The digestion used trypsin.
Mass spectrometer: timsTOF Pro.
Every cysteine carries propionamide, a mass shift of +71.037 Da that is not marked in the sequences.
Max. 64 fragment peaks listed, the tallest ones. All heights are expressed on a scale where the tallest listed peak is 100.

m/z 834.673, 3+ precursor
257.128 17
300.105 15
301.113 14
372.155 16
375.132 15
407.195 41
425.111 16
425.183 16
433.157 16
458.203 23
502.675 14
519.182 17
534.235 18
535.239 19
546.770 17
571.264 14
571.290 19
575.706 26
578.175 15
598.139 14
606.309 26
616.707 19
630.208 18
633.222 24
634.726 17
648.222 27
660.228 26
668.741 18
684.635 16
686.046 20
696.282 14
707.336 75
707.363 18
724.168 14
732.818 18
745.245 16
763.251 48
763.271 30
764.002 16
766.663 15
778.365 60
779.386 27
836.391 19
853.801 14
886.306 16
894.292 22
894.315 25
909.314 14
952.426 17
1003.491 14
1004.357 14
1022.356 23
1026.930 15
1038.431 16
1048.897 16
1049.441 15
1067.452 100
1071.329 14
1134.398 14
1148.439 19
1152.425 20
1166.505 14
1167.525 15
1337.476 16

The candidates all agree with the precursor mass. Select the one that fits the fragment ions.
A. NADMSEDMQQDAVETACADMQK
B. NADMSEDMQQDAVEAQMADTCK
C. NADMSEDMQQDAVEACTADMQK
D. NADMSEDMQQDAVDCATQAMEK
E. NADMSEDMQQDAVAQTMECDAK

Which one? D, NADMSEDMQQDAVDCATQAMEK. Number of matched b and y ions: 9 for A, 9 for B, 9 for C, 13 for D and 9 for E.

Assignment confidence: near certain, 99%
Matched peaks:
407.20 y3
707.34 y6
778.37 y7
952.43 y8
1067.45 y9
534.24 y9++
1166.51 y10
301.11 b3
519.18 b5
648.22 b6
763.25 b7
894.29 b8
1022.36 b9
1049.44 y9-H2O
1026.93 y18-H2O++
630.21 b6-H2O
745.25 b7-H2O
1004.36 b9-H2O
375.13 DMQ internal